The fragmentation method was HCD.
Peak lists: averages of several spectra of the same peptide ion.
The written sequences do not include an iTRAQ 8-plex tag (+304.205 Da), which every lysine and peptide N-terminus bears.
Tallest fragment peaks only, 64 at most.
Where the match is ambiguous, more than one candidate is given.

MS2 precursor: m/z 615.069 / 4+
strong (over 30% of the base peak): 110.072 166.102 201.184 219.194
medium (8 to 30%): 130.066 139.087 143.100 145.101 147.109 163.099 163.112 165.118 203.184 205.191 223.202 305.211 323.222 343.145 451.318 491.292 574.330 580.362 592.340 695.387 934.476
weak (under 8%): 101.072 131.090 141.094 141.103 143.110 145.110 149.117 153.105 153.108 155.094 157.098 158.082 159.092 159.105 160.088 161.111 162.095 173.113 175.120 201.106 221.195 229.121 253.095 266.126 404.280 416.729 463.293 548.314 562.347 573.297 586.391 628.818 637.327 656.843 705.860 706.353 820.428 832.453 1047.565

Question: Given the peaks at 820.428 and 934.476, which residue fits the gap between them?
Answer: The gap is 114.048, which matches asparagine (N), residue mass 114.043.

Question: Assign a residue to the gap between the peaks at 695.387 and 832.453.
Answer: The interval measures 137.066 and matches histidine (H), residue mass 137.059.

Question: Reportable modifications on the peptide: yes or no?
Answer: No modification to report.

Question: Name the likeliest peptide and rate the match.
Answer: WTPMNLHQAQNHDEK
Confidence: firm
Close rivals: none in contention

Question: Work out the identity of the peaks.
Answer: 451.318 (y1) | 580.362 (y2) | 695.387 (y3) | 832.453 (y4) | 416.729 (y4++) | 573.297 (y7++) | 637.327 (y8++) | 705.860 (y9++) | 491.292 (b1) | 592.340 (b2) | 820.428 (b4) | 934.476 (b5) | 1047.565 (b6) | 656.843 (b8++) | 562.347 (y2-H2O) | 628.818 (y8-NH3++) | 574.330 (b2-H2O) | 463.293 (a1) | 343.145 (int PMN) | 101.072 (imm(Q)) | 110.072 (imm(H)) | 159.092 (imm(W)) | 305.211 (tag ion) | 706.353 (y9++ isotope)

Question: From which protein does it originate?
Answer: HTH-type transcriptional regulator UlaR (ulaR, P0A9W0), residues 66 to 80.